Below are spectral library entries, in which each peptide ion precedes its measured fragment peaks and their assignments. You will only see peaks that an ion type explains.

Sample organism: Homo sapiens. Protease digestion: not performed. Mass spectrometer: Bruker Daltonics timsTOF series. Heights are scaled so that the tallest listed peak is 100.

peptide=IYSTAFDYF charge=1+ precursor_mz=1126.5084
BEGIN PEAKS
798.359; 100 = b_7
334.140; 41 = int AFD
683.327; 39 = b_6
518.258; 37 = b_5-H2O
423.186; 35 = int YSTA
536.267; 34 = b_5
961.418; 33 = b_8
447.219; 33 = b_4-H2O
780.347; 31 = b_7-H2O
943.414; 28 = b_8-H2O
850.358; 27 = y_7
1108.491; 23 = prec-H2O
497.204; 22 = int AFDY
444.177; 22 = y_3
426.161; 21 = y_3-H2O
655.345; 20 = a_6
933.433; 19 = a_8
508.274; 19 = a_5
591.244; 16 = y_4
277.144; 16 = b_2
644.275; 15 = y_5-H2O
END PEAKS
P(correct): 0.99

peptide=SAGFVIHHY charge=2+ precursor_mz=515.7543
BEGIN PEAKS
872.434; 100 = y_7
668.346; 91 = y_5
569.279; 45 = y_4
456.195; 37 = y_3
319.134; 36 = y_2
815.411; 33 = y_6
943.471; 20 = y_8
388.203; 13 = int IHH
350.214; 12 = int VIH
487.273; 10 = int VIHH
END PEAKS
P(correct): 0.99

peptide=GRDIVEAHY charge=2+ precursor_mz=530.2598
BEGIN PEAKS
741.384; 100 = b_7
1059.515; 87 = prec
670.345; 58 = b_6
713.386; 42 = a_7
878.446; 20 = b_8
642.352; 14 = a_6
850.448; 13 = a_8
541.303; 12 = b_5
319.134; 8 = y_2
390.174; 6 = y_3
618.284; 5 = y_5
329.152; 5 = b_3
442.233; 4 = b_4
521.257; 4 = prec-H2O²⁺
723.370; 4 = b_7-H2O
846.394; 3 = y_7
519.213; 3 = y_4
312.125; 3 = b_3-NH3
731.364; 2 = y_6
414.244; 2 = a_4
879.436; 2 = b_8 M+1
425.211; 1 = b_4-NH3
828.386; 1 = y_7-H2O
END PEAKS
P(correct): 0.99

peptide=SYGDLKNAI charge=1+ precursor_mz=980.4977
BEGIN PEAKS
849.405; 100 = b_8
778.368; 99 = b_7
963.476; 67 = prec-NH3
536.229; 54 = b_5
423.146; 42 = b_4
445.268; 41 = y_4
558.356; 37 = y_5
761.342; 35 = b_7-NH3
730.407; 34 = y_7
664.337; 33 = b_6
508.230; 32 = a_5
832.392; 25 = b_8-NH3
821.411; 18 = a_8
518.220; 18 = b_5-H2O
962.494; 15 = prec-H2O
760.361; 14 = b_7-H2O
336.117; 12 = int YGD
713.388; 9 = y_7-NH3
646.313; 8 = b_6-H2O
831.384; 8 = b_8-H2O
END PEAKS
P(correct): 0.99